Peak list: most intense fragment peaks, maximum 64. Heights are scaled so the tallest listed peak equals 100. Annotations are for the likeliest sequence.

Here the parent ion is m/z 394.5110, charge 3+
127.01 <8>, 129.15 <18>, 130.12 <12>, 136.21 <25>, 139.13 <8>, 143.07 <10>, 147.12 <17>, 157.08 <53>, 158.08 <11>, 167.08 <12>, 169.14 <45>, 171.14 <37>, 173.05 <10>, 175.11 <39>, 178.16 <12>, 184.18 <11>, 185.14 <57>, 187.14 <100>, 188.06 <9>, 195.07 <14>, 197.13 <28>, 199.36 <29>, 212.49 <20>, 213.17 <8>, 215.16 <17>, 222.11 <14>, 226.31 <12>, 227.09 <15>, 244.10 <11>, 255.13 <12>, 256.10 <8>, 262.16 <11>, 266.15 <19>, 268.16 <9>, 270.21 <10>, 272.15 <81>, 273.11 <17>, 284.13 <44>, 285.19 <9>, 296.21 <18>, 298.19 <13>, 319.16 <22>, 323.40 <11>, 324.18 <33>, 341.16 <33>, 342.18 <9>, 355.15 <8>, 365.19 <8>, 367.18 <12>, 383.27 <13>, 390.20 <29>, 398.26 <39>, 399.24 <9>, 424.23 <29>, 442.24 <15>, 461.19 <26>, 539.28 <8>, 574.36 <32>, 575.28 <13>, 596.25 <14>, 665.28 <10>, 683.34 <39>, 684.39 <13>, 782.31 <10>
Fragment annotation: 272.15: y2 | 185.14: b2 | 157.08: a2 or y1-H2O | 284.13: b3 | 175.11: y1 | 266.15: b3-H2O | 442.24: y4-H2O | 383.27: b4 | 167.08: b2-H2O | 255.13: b6-H3PO4++ or y2-NH3 | 365.19: b4-H2O
Putative IDs:
- SPVVS[+79.9663]GDTSPR (confidence 80%)
- SPVVSGDTS[+79.9663]PR (confidence 10%)
- SPVVSGDT[+79.9663]SPR (confidence 5%)
From protein: Microtubule-associated protein tau (Mapt, P10637)
Measured neutral mass: 1180.511 Da

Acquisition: Sample origin: Mus musculus. Spectra were acquired on Orbitrap Fusion Lumos. Low-resolution MS/MS; allow 0.5 m/z on fragment masses.